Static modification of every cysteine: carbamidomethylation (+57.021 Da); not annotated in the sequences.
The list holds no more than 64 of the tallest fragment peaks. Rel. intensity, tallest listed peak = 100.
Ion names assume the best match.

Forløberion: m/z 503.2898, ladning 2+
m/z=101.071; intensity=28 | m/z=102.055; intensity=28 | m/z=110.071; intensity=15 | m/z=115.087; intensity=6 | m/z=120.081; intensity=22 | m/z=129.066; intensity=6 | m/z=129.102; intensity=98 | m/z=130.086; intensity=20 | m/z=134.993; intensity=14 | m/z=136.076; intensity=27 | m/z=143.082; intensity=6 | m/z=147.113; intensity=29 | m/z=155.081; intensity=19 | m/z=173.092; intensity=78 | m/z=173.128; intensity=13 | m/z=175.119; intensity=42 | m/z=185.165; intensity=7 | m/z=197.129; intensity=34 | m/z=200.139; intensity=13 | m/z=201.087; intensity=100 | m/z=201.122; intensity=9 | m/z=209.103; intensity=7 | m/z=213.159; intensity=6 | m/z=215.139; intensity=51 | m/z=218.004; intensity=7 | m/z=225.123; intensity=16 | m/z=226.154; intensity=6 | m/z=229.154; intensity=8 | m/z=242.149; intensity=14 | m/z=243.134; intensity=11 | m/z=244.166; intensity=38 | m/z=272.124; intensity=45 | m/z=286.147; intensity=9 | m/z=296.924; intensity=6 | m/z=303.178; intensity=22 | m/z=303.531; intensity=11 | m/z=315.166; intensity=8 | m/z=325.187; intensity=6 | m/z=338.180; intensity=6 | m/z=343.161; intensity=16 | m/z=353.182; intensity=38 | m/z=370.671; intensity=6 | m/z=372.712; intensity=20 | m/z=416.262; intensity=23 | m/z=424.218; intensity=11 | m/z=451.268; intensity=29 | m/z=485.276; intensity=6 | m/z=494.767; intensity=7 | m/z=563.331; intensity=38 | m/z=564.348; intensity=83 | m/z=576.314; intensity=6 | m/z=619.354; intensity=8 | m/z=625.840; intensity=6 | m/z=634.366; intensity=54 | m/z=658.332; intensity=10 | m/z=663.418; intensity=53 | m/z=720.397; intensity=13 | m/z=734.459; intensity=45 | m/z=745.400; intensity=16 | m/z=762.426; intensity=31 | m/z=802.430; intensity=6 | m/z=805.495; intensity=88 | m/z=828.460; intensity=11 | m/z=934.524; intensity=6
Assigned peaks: {"175.119": "y1 +R", "338.180": "y2 +Y", "451.268": "y3 +I", "564.348": "y4 +I", "663.418": "y5 +V", "734.459": "y6 +A", "805.495": "y7 +A", "201.087": "b2 +AE", "272.124": "b3 +A", "343.161": "b4 +A", "424.218": "b5-H2O", "173.092": "a2", "315.166": "a4", "115.087": "int. AA-CO", "143.082": "int. AA", "185.165": "int. VI-CO", "213.159": "int. VI", "242.149": "int. AAV", "102.055": "imm. E", "136.076": "imm. Y"}
Best hit: AEAAVIIYR
Confidence: 0.98
Not ruled out: none found
Modifications: none | Monoisotopic mass: 1004.5655 Da | Error: -0.4 ppm | Share of listed intensity explained: 46% | Residues the ladder does not order: A1-E2
Looks chimeric with: ELQAFIQR (2+, m/z 502.78): b2 243.134, y2 303.178, y3 416.262, y4 563.331, y5 634.366, y6 762.426

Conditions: The sample was sourced from Cohnella sp. The sample: strain: 56 VKM B-36720; genome: JAZDQE000000000; material: culture supernatant (secretome); extract: in-gel tryptic digest. The peptides result from digestion with trypsin. Mass spectrometer Q Exactive HF, fragmentation HCD.